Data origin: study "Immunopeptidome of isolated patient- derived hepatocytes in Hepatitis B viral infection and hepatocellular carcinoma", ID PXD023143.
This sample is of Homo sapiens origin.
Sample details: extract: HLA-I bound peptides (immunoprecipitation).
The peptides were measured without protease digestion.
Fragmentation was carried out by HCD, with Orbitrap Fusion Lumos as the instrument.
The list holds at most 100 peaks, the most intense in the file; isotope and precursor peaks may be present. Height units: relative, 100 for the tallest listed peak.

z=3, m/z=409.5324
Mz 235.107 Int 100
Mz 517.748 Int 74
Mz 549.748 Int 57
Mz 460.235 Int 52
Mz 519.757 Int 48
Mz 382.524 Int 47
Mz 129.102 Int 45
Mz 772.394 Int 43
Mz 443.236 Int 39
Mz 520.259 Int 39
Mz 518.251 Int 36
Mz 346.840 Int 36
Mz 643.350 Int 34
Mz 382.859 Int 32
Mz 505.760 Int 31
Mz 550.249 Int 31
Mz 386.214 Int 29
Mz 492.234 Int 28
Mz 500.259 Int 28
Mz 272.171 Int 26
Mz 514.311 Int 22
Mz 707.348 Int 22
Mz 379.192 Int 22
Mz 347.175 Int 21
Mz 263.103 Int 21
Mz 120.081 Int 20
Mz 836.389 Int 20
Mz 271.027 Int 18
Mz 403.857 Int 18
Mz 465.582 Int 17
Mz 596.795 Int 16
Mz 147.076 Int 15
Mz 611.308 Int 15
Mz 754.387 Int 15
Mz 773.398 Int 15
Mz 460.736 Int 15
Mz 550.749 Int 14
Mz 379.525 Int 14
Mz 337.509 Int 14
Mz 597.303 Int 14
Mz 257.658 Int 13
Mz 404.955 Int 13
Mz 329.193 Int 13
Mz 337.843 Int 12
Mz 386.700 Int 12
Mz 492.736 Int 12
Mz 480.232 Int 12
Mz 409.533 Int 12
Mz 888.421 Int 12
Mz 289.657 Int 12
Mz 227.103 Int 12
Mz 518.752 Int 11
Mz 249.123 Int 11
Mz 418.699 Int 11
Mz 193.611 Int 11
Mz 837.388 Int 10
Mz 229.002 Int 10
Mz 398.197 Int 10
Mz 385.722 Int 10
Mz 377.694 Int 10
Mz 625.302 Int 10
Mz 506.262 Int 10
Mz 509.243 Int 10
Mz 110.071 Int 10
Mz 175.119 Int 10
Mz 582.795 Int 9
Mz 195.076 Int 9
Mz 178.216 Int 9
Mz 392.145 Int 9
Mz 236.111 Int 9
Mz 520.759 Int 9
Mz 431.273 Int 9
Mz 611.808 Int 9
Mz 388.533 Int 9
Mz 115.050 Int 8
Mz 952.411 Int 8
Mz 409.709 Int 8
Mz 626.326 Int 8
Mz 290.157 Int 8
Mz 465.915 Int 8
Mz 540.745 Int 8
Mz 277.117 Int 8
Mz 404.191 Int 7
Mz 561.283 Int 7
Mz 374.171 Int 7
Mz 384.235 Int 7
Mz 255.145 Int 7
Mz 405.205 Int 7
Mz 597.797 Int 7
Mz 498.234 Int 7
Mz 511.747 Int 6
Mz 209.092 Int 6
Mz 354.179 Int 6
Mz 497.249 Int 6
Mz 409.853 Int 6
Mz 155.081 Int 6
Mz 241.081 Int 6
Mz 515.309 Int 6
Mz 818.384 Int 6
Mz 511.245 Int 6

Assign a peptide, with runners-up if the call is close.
{"KDFEEM[Oxidation]RKAG": "firm, 99%"}

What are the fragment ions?
517.748 -> y9-CH4SO++, 549.748 -> y9++, 460.235 -> y8-CH4SO++, 772.394 -> y7-CH4SO, 518.251 -> y9-CH4SO++ 13C, 643.350 -> y6-CH4SO, 550.249 -> y9++ 13C, 492.234 -> y8++, 514.311 -> y5-CH4SO, 707.348 -> y6, 120.081 -> imm. F, 836.389 -> y7, 403.857 -> p-NH3+++, 147.076 -> y2, 773.398 -> y7-CH4SO 13C, 460.736 -> y8-CH4SO++ 13C, 550.749 -> y9++ 13C2, 257.658 -> y5-CH4SO++, 386.700 -> y7-CH4SO++, 492.736 -> y8++ 13C, 409.533 -> p+++, 888.421 -> b7-CH4SO, 289.657 -> y5++, 227.103 -> b2-NH3, 518.752 -> y9-CH4SO++ 13C2, 418.699 -> y7++, 837.388 -> y7 13C, 431.273 -> y4, 952.411 -> b7, 290.157 -> y5++ 13C, 540.745 -> y9-H2O++, 404.191 -> p-NH3+++ 13C, 561.283 -> y5-NH3, 374.171 -> b3-NH3, 354.179 -> y6++, 515.309 -> y5-CH4SO 13C, 818.384 -> y7-H2O

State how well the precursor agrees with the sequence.
By calculation the m/z is 409.5327, which means an error of -0.6 ppm.

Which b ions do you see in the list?
b7.